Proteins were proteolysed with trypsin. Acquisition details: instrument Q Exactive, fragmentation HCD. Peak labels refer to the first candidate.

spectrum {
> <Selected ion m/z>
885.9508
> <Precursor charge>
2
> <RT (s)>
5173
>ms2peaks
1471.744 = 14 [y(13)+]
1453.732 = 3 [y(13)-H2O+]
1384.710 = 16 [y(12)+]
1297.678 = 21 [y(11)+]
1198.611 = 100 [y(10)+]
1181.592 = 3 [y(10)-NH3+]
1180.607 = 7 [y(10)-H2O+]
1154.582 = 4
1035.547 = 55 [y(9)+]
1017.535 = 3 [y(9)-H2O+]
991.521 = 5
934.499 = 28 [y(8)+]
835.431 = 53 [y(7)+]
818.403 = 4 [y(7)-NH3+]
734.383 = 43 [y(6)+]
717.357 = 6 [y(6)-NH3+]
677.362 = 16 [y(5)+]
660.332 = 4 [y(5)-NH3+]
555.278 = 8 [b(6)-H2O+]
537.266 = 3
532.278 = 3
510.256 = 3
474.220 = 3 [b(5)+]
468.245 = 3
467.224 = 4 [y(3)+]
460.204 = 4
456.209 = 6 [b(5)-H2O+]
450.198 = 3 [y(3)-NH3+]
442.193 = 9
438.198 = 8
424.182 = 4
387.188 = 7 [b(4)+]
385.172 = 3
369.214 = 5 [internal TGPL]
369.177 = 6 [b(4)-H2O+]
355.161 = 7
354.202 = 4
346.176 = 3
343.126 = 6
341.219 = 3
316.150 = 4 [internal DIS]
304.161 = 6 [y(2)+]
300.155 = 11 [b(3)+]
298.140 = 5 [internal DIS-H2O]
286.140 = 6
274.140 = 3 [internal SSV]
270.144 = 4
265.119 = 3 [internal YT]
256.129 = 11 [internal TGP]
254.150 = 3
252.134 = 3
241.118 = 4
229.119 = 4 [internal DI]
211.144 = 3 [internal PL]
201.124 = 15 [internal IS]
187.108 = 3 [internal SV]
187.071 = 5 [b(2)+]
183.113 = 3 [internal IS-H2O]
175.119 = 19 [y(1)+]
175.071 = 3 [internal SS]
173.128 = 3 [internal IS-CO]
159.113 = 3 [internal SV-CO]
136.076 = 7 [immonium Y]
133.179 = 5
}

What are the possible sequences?
#1 ADISSVYTVTGPLYER (almost certain)

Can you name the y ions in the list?
y1, y2, y3, y5, y6, y7, y8, y9, y10, y11, y12 and y13.